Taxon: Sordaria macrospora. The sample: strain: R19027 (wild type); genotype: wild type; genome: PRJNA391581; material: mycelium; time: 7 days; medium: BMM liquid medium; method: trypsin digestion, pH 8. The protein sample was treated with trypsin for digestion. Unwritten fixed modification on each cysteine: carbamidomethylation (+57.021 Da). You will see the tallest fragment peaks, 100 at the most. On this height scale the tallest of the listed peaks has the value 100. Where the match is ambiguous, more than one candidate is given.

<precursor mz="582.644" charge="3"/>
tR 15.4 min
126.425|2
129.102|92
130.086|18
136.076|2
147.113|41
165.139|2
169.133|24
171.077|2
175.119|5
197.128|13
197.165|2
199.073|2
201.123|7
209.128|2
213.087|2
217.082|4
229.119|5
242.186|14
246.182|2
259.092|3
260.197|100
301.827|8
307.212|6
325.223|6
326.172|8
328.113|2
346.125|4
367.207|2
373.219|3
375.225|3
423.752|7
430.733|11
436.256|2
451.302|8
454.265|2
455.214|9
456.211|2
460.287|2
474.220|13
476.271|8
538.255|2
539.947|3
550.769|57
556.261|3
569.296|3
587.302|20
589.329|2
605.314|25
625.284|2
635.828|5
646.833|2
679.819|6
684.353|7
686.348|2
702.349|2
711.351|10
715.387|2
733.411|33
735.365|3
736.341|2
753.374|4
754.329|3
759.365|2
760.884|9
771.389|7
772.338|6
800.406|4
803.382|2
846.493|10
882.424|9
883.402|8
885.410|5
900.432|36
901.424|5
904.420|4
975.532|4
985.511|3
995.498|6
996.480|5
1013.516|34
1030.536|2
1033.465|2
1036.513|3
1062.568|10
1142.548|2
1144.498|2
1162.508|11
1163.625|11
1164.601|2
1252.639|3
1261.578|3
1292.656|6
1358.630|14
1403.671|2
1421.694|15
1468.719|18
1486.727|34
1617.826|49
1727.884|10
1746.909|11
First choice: KPVEETSEIKETDLK (99%)
Mods: none | Chemical formula: C75H128N18O29 | Explained intensity: 78% | Organism: Sordaria macrospora | Measured neutral mass: 1744.910 Da | Residues whose order the peaks leave open: none
Annotated peaks: y1-18 129.102 | y1-17 130.086 | y1 147.113 | int. PV-28 169.133 | int. PV 197.128 | int. SE-18 199.073 | int. VE-28 201.123 | b2-17 209.128 | int. SE 217.082 | int. VE 229.119 | y2-18 242.186 | int. EE 259.092 | y2 260.197 | b3-18 307.212 | b3 325.223 | int. PVE 326.172 | int. ETD-18 328.113 | int. ETD 346.125 | y6(2+) 367.207 | y3 375.225 | y7(2+) 423.752 | b4-18 436.256 | b4 454.265 | int. PVEE 455.214 | int. KETD 474.220 | y4 476.271 | y14(3+) 539.947 | int. PVEET 556.261 | y5-18 587.302 | y5 605.314 | b11(2+) 635.828 | y11(2+) 646.833 | b6 684.353 | b12(2+) 686.348 | y12-18(2+) 702.349 | y12(2+) 711.351 | y6-18 715.387 | y6 733.411 | b13-17(2+) 735.365 | b7-18 753.374 | y13(2+) 760.884 | b7 771.389 | b14(2+) 800.406 | y7 846.493 | b8-18 882.424 | b8-17 883.402 | b8 900.432 | y8 975.532 | b9-18 995.498 | b9-17 996.480 | b9 1013.516 | y9 1062.568 | y10 1163.625 | b11-18 1252.639 | y11 1292.656 | y12-18 1403.671 | y12 1421.694 | b13-18 1468.719 | b13 1486.727 | y14 1617.826